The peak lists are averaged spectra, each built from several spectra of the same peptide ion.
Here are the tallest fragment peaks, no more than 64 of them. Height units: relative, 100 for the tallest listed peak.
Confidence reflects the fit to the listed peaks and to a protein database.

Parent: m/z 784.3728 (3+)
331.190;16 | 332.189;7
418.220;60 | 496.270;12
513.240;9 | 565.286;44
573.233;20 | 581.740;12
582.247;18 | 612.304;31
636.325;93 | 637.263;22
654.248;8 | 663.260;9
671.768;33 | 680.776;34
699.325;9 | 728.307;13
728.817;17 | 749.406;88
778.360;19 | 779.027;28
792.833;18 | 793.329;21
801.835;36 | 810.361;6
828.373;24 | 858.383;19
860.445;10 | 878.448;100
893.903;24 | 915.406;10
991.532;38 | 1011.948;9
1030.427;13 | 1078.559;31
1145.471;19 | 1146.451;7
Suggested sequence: VFHEVSESDDQSLELAFSPSK (secure)
Modified residues: none | Chemical formula: C103H155N25O38 | Share of listed intensity explained: 91% | Cleavages seen: 15 of 20 | Order not shown by the fragments: V1-E4, P19-K21
Peak assignments: 331.190 y_3; 418.220 y_4; 565.286 y_5; 636.325 y_6; 749.406 y_7; 878.448 y_8; 991.532 y_9; 496.270 y_9++; 1078.559 y_10; 513.240 b_4; 612.304 b_5; 699.325 b_6; 828.373 b_7; 915.406 b_8; 1030.427 b_9; 1145.471 b_10; 573.233 b_10++; 637.263 b_11++; 680.776 b_12++; 801.835 b_14++; 858.383 b_15++; 893.903 b_16++; 860.445 y_8-H2O; 810.361 b_7-H2O; 671.768 b_12-H2O++; 728.307 b_13-H2O++; 728.817 b_13-NH3++; 792.833 b_14-H2O++; 793.329 b_14-NH3++; 778.360 precursor-H2O+++; 332.189 int LAF

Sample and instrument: The specimen is from Zea mays. Fragmentation technique: CID.